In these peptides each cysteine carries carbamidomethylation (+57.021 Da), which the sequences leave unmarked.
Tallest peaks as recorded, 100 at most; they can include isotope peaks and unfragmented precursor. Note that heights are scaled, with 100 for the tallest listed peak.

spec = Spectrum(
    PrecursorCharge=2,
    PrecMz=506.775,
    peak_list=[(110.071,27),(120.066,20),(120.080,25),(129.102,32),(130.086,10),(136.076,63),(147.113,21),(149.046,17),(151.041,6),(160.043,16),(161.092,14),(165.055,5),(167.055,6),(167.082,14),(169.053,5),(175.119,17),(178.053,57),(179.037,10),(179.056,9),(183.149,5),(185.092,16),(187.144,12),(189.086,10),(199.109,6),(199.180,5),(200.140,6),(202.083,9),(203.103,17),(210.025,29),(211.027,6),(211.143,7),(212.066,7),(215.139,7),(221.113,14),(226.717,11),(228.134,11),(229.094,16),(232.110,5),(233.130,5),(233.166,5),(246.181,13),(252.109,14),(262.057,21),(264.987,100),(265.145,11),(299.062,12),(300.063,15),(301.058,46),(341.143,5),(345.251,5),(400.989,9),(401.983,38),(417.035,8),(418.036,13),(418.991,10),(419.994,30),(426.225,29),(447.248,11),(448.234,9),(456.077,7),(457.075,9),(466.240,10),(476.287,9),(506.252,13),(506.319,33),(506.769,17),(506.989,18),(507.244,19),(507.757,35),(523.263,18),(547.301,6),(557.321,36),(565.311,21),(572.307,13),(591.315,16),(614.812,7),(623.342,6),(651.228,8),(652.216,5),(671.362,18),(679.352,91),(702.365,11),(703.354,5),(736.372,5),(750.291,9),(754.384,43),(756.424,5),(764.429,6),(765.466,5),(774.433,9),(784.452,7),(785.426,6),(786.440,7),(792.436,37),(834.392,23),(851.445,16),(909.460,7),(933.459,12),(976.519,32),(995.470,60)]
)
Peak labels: 120.066 y1, 221.113 y2, 448.234 y4, 547.301 y5, 252.109 b2, 466.240 b4, 565.311 b5, 679.352 b6, 792.436 b7, 447.248 b8^2, 203.103 y2-H2O, 774.433 b7-H2O, 110.071 H immonium
Top candidate: HNLTVNLTT - confident
Monoisotopic mass: 1011.5349 Da | Backbone bonds with an ion: 6 of 8 | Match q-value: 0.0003 | Precursor neutral mass: 1011.535 Da

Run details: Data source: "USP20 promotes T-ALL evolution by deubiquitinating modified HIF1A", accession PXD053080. Organism: Homo sapiens. Sample details: material: cell lysate immunoprecipitate; genotype: USP20-Flag overexpression; treatment: anti-Flag (USP20-Flag) pull-down. Protease used: trypsin. Source instrument: Orbitrap Exploris 480. Fragment peaks have been charge-reduced to 1+ wherever their charge could be determined.